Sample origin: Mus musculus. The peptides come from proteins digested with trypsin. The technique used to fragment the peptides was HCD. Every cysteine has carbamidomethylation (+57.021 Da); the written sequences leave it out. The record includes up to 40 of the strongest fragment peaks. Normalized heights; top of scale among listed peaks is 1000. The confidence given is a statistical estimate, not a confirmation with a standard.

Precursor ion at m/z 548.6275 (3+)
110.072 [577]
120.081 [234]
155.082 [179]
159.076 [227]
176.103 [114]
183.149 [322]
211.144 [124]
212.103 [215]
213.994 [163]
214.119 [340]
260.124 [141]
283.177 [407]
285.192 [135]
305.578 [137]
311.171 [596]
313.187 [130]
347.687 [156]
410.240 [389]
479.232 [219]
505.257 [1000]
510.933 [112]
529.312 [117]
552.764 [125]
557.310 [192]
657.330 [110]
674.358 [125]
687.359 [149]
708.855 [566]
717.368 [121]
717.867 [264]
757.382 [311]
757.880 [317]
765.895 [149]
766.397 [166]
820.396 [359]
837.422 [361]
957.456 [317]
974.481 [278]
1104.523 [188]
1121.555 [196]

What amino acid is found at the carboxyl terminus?
R, that is, arginine.

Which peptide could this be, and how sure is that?
1. LPGGVVFHYRPGSTR[+0.9840] | highly likely

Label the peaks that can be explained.
110.072 is Imm-H, 120.081 is Imm-F, 155.082 is internal-PG, 159.076 is y1-NH3, 176.103 is y1, 183.149 is a2, 211.144 is b2, 212.103 is internal-PGG, 214.119 is internal-GGV, 260.124 is y2-NH3, 311.171 is internal-PGGV, 313.187 is internal-GGVV, 410.240 is internal-PGGVV, 479.232 is y8-NH3(2+), 510.933 is y14(3+), 552.764 is y9-NH3(2+), 557.310 is internal-PGGVVF, 657.330 is y6-NH3, 674.358 is y6, 708.855 is y13-NH3(2+), 717.368 is y13(2+), 757.382 is y14-NH3(2+), 757.880 is y14-NH3(2+)+i, 765.895 is y14(2+), 766.397 is y14(2+)+i, 820.396 is y7-NH3, 837.422 is y7, 957.456 is y8-NH3, 974.481 is y8, 1104.523 is y9-NH3, 1121.555 is y9